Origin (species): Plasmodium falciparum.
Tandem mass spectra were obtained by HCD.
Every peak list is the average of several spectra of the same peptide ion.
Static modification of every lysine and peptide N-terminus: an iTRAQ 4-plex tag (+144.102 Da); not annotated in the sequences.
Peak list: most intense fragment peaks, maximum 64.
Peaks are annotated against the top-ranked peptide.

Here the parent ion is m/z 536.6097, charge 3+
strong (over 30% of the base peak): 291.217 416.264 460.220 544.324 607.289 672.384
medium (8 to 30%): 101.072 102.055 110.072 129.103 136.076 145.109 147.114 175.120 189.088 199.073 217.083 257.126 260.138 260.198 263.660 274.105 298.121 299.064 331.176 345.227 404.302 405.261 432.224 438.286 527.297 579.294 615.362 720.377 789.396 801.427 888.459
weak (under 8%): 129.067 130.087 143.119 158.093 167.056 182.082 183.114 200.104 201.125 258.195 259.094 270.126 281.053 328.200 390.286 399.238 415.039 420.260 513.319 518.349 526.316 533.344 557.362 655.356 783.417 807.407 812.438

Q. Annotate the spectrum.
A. 101.072 imm Q, 102.055 imm E, 129.067 internal GA, 145.109 intact tag, 158.093 y1-NH3, 175.120 y1, 183.114 internal LS-H2O, 189.088 internal SE-CO, 199.073 internal SE-H2O, 200.104 internal AQ, 201.125 internal LS, 217.083 internal SE, 257.126 internal GAQ, 260.138 b1, 274.105 internal SEG, 328.200 y3-NH3, 331.176 b2, 345.227 y3, 399.238 y4-NH3, 416.264 y4, 432.224 a3, 460.220 b3, 527.297 y5-NH3, 544.324 y5, 579.294 a4, 607.289 b4, 615.362 y6, 655.356 y7-NH3, 672.384 y7, 720.377 b5, 783.417 y8-H2O, 789.396 b6-H2O, 801.427 y8, 807.407 b6, 888.459 y9

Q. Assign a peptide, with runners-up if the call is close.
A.
1. DAEFLSEGAQAGLR (99%)

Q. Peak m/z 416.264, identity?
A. What appears at m/z 416.264 is y4, namely the last 4 residues (AGLR), charge 1+.

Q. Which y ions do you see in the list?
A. y1, y3, y4, y5, y6, y7, y8 and y9.